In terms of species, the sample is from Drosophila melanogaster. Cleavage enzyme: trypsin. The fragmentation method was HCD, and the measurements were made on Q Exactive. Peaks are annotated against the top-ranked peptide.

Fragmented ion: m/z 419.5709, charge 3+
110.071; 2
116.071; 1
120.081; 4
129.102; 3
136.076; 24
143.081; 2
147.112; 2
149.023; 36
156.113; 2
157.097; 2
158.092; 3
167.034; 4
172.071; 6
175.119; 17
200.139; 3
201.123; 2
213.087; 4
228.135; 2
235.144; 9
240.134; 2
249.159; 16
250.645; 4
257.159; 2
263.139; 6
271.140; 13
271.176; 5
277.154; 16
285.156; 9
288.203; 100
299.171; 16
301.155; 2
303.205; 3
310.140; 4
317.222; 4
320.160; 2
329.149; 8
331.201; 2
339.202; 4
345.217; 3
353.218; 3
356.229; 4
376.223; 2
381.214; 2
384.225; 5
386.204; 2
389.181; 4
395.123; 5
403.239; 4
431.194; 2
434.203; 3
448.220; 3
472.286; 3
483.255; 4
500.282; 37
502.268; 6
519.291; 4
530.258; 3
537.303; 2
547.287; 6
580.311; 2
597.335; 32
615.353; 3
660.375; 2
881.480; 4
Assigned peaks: 175.119 (y1+) | 288.203 (y2+) | 500.282 (y4+) | 250.645 (y4++) | 597.335 (y5+) | 299.171 (y5++) | 881.480 (y8+) | 277.154 (b2+) | 376.223 (b3+) | 547.287 (b5+) | 660.375 (b6+) | 158.092 (y1-NH3+) | 271.176 (y2-NH3+) | 386.204 (y3-NH3+) | 483.255 (y4-NH3+) | 580.311 (y5-NH3+) | 530.258 (b5-NH3+) | 249.159 (a2+) | 519.291 (a5+) | 129.102 (VG-CO internal) | 157.097 (VG internal) | 172.071 (GN internal) | 200.139 (NL-CO internal) | 213.087 (PD internal) | 228.135 (NL internal) | 235.144 (YV-CO internal) | 263.139 (YV internal) | 271.140 (VGN internal) | 285.156 (GNL internal) | 310.140 (PPD internal) | 320.160 (YVG internal) | 384.225 (VGNL internal) | 434.203 (YVGN internal) | 136.076 (immonium Y)
Putative peptide: IYVGNLPPDIR
Probability: 99%
Modified residues: none | Formula: C58H93N15O16 | Precursor error: -1.3 ppm | Source protein: LD40489p (SF2, Q9V3W7) | Residues: 9-19 | Taxon: Drosophila melanogaster | Neutral mass: 1255.691 Da | Residues the ladder does not order: I1-Y2, G4-N5, P8-D9